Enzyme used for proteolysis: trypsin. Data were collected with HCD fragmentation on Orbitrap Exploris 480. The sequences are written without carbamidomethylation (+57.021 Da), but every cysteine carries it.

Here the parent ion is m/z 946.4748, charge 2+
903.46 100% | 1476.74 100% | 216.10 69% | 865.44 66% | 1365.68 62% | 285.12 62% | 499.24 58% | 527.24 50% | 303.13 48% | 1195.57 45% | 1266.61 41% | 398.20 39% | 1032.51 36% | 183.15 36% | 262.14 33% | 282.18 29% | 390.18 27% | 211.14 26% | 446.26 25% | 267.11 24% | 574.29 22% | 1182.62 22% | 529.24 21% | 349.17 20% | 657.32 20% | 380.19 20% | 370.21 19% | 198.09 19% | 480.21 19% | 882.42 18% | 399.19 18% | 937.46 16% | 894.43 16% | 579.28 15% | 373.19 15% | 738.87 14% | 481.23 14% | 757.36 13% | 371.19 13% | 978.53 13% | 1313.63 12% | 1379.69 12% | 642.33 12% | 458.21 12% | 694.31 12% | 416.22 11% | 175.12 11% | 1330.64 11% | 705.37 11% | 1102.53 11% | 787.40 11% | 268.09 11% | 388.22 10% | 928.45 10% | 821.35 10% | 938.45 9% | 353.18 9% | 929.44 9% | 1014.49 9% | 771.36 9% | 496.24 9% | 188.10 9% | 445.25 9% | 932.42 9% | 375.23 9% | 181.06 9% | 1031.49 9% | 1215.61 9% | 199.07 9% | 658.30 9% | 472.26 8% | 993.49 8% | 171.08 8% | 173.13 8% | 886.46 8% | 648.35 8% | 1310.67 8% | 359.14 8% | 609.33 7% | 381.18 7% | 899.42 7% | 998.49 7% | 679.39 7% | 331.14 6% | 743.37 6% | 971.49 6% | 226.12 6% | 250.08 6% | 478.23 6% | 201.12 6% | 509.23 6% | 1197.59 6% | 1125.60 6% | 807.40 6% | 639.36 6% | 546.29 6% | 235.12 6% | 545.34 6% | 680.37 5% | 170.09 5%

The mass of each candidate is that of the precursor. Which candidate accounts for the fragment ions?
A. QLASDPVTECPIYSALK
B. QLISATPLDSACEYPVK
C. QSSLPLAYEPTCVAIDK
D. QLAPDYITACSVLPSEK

Option C, QSSLPLAYEPTCVAIDK. How many b and y ions match? 0 for A, 0 for B, 13 for C and 0 for D.

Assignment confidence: 99%
Peak labels: {"y8": 903.46, "y13": 1476.74, "b2": 216.10, "b3-H2O": 285.12, "b3": 303.13, "y10": 1195.57, "y11": 1266.61, "b4-H2O": 398.20, "y9": 1032.51, "internal LP-CO": 183.15, "y2": 262.14, "internal PLA": 282.18, "internal LP": 211.14, "y4": 446.26, "internal PLAYE": 574.29, "internal PTCVA": 529.24, "b2-H2O": 198.09, "b4-NH3": 399.19, "y13++": 738.87, "y12": 1379.69, "internal PTCVAI": 642.33, "internal PTCV": 458.21, "b4": 416.22, "a4": 388.22, "y9-H2O": 1014.49, "b5-NH3": 496.24, "a2": 188.10, "internal PLAY": 445.25, "y3": 375.23, "b2-NH3": 199.07, "internal SL-CO": 173.13, "internal PTC": 359.14, "internal CVA": 331.14, "b9-H2O": 971.49, "internal SL": 201.12}
Likely interfering peptide: SSM[Oxidation]DM[Oxidation]QGFIPEYLSTR (2+, m/z 947.42): y1 175.12, y7 865.44, y8 978.53, y9 1125.60, y10 1182.62